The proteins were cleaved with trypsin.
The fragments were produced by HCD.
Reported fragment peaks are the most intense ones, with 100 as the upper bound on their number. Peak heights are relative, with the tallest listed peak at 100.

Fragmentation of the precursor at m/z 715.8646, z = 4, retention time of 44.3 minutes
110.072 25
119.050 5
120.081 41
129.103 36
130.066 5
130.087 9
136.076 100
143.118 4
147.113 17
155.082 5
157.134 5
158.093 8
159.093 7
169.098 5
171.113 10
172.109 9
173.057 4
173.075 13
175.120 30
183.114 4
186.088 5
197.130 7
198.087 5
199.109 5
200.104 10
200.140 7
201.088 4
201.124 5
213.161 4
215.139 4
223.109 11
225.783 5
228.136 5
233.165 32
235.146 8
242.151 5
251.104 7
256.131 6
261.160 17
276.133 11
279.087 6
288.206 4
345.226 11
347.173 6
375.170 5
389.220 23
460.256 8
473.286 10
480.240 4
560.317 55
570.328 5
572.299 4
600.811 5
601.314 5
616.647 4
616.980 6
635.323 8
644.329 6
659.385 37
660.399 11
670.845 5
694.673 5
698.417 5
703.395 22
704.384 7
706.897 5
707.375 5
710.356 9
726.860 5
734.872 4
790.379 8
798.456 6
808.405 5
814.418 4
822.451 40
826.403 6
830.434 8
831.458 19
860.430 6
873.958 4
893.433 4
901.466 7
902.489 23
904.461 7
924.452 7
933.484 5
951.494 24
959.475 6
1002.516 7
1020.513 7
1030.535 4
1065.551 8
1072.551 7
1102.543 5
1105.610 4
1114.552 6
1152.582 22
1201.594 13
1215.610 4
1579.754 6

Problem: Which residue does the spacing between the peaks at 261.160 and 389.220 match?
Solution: The match is glutamine (Q): gap 128.060, residue mass 128.059.

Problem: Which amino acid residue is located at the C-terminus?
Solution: Arginine, i.e. R.

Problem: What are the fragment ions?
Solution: 110.072 = imm H, 120.081 = imm F, 136.076 = imm Y, 143.118 = internal-AV-28, 158.093 = y1-17, 169.098 = internal-AP, 171.113 = internal-AV, 172.109 = internal-QA-28, 175.120 = y1, 186.088 = internal-QG, 199.109 = internal-PT, 200.104 = internal-QA, 213.161 = internal-VL, 223.109 = internal-SY-28, 233.165 = a2, 242.151 = internal-LQ, 251.104 = internal-SY, 256.131 = internal-PTG, 261.160 = b2, 276.133 = internal-FQ, 288.206 = y2, 345.226 = y3, 347.173 = internal-FQA, 389.220 = b3, 460.256 = b4, 473.286 = y4, 560.317 = y5, 659.385 = y6, 822.451 = y7, 830.434 = b16(2+), 873.958 = b17(2+), 933.484 = y8-18, 951.494 = y8, 1114.552 = y9, 1152.582 = y21(2+), 1201.594 = y10

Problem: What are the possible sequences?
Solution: LFQAPTGTGTHHAVLQSYEYVSQGLR (confidence 99%)

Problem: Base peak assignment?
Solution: m/z 136.076 represents imm Y, namely the immonium ion of tyrosine.

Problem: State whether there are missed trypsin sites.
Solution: No.